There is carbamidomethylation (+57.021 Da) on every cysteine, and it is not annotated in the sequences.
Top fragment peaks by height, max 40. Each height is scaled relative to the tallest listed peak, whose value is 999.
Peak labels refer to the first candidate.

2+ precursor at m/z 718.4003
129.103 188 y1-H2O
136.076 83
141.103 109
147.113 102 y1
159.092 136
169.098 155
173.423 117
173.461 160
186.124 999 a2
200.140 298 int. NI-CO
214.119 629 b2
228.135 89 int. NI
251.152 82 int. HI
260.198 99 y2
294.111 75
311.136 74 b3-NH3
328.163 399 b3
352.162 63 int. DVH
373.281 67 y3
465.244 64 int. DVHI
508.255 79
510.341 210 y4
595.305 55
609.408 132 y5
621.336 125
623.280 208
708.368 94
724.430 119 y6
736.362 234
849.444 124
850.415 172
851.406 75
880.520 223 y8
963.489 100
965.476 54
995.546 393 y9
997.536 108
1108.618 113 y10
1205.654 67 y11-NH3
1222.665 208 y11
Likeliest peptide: NVNIDGVDVHILK
Confidence: secure, 99%
Monoisotopic mass: 1434.7831 Da
Error: +2.1 ppm
Matched intensity: 67%
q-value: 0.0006
Taxon: Fusobacterium nucleatum
Residues the ladder does not order: N1-V2, G6-V7

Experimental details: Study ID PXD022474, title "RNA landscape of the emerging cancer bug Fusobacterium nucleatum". The analysed material came from Fusobacterium nucleatum subsp. nucleatum ATCC 23726. Sample details: strain: ATCC 23726. Digestion enzyme: trypsin. Data were collected with HCD fragmentation on Orbitrap Fusion.